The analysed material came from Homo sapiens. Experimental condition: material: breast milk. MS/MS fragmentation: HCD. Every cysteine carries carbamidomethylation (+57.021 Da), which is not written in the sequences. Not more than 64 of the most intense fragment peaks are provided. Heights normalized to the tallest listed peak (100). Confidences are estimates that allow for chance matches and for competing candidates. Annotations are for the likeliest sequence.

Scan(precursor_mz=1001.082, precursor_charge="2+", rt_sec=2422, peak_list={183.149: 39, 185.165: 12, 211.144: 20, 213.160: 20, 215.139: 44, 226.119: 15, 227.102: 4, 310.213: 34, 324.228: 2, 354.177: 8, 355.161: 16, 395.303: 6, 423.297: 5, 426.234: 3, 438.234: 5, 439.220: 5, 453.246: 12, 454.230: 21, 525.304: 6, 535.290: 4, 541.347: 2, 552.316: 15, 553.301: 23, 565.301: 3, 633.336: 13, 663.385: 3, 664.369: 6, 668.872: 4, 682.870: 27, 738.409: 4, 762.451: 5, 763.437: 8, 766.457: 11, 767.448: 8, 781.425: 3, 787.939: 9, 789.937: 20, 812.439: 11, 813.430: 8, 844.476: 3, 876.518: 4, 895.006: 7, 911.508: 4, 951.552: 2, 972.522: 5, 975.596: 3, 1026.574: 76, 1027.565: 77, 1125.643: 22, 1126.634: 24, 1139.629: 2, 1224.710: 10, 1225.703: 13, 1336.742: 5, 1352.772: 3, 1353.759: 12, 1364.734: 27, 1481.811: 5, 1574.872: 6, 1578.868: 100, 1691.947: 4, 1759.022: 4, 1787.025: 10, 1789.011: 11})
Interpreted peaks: 215.139 is y2, 541.347 is y5, 766.457 is y7, 1026.574 is y9, 1125.643 is y10, 1224.710 is y11, 1353.759 is y12, 1481.811 is y13, 1578.868 is y14, 789.937 is y14++, 1691.947 is y15, 1789.011 is y16, 895.006 is y16++, 951.552 is y17++, 213.160 is b2, 310.213 is b3, 423.297 is b4, 876.518 is b8, 975.596 is b9, 844.476 is b15++, 1787.025 is b16, 668.872 is y12-NH3++, 781.425 is y14-NH3++, 185.165 is a2, 395.303 is a4, 1759.022 is a16, 183.149 is int. LP-CO, 211.144 is int. LP, 226.119 is int. PQ, 324.228 is int. LPI, 355.161 is int. PQQ[Deamidated], 454.230 is int. PQQ[Deamidated]V, 553.301 is int. PQQ[Deamidated]VV, 565.301 is int. PIPQQ[Deamidated], 664.369 is int. PIPQQ[Deamidated]V, 1225.703 is y11 13C
Top candidate: VLPIPQQ[Deamidated]VVPYPQRAVPV
Probability correct: 0.70
Close rivals: VLPIPQ[Deamidated]QVVPYPQRAVPV 0.25
Species: Homo sapiens
Neutral mass: 2000.149 Da